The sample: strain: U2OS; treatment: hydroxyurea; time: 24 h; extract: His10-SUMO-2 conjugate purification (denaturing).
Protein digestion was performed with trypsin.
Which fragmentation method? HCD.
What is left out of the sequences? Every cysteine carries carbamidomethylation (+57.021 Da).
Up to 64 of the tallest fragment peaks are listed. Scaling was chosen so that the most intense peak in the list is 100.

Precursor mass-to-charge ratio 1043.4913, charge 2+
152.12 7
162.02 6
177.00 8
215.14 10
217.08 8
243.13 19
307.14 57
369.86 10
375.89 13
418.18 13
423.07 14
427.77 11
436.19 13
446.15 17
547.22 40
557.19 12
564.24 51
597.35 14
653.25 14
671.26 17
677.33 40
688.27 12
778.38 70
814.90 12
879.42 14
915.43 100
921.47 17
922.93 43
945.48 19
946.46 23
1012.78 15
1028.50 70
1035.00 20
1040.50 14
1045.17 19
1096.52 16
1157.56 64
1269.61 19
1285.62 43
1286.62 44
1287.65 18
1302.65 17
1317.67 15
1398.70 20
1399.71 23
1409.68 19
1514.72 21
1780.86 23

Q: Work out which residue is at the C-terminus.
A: It is lysine (K).

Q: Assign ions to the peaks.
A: 307.14 = y2, 436.19 = y3, 564.24 = y4, 677.33 = y5, 778.38 = y6, 915.43 = y7, 1028.50 = y8, 1157.56 = y9, 1285.62 = y10, 1398.70 = y11, 243.13 = b2, 688.27 = b6, 418.18 = y3-H2O, 547.22 = y4-NH3, 671.26 = b6-NH3, 215.14 = a2, 1035.00 = precursor-NH3²⁺, 217.08 = int ES, 446.15 = int SEND, 1286.62 = y10 M+1

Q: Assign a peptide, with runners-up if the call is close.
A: LESENDLQEIHTIQECK
How sure: 99%